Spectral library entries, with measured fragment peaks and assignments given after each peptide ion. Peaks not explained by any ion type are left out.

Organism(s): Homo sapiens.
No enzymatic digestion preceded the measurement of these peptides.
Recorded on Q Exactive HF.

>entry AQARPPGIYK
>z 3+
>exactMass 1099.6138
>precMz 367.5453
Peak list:
- 84.045 : 111 <Q-NH3 immonium>
- 84.081 : 560 <K-NH3 immonium>
- 86.097 : 559 <L/I immonium>
- 101.072 : 63 <Q immonium>
- 101.108 : 20 <K immonium>
- 129.102 : 420 <y(1)-H2O>
- 130.087 : 237 <y(1)-NH3>
- 136.076 : 1000 <Y immonium>
- 147.113 : 439 <y(1)>
- 200.103 : 153 <b(2)>
- 292.166 : 44 <y(2)-H2O>
- 310.176 : 283 <y(2)>
- 577.334 : 65 <y(5)>
- 674.387 : 234 <y(6)>
- 830.488 : 80 <y(7)>
- 901.525 : 919 <y(8)>
- 1012.558 : 693 <y(9)-NH3>
- 1029.585 : 295 <y(9)>
Conf.: confident, 99%